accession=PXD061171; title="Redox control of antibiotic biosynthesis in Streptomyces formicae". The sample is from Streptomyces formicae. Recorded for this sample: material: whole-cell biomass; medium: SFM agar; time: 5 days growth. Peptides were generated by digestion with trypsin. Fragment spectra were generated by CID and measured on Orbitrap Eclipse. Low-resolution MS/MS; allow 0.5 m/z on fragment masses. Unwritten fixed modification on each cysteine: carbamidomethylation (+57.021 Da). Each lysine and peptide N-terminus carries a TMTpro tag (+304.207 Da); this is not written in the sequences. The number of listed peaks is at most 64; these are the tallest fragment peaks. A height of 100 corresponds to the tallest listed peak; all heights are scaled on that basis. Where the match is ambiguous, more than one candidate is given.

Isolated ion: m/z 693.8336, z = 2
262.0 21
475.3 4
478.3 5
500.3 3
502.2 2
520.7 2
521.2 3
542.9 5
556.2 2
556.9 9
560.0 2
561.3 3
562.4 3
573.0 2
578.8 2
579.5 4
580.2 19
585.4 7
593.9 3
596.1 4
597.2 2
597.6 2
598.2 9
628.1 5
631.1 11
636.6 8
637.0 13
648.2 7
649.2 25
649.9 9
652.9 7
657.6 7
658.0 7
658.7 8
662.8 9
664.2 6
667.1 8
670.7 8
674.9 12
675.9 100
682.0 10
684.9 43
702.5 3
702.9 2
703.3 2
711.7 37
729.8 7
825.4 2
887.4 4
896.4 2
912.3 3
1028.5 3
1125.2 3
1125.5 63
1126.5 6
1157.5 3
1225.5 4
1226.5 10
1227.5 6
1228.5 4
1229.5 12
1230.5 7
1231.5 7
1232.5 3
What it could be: {"GLSSCSGGN(deam)SR": "98%"}
Chemical formula: C47[13C]7H92N16[15N]2O22S; Calculated mass: 1385.6530 Da; Precursor error: -0.2 ppm; Matched intensity: 29%; Backbone bonds with an ion: 5 of 10; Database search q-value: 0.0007; Protein: Chitin binding protein (KY5_0914, A0A291Q2U6); Residues: 66-76; Measured neutral mass: 1385.653 Da
Annotation:
ion	m/z
y2	262.0
b2	475.3
b3	562.4
b4-H2O	631.1
b4	649.2
p-H2O²⁺	684.9
b6	896.4
y9	912.3
b9	1125.5
b9+i	1126.5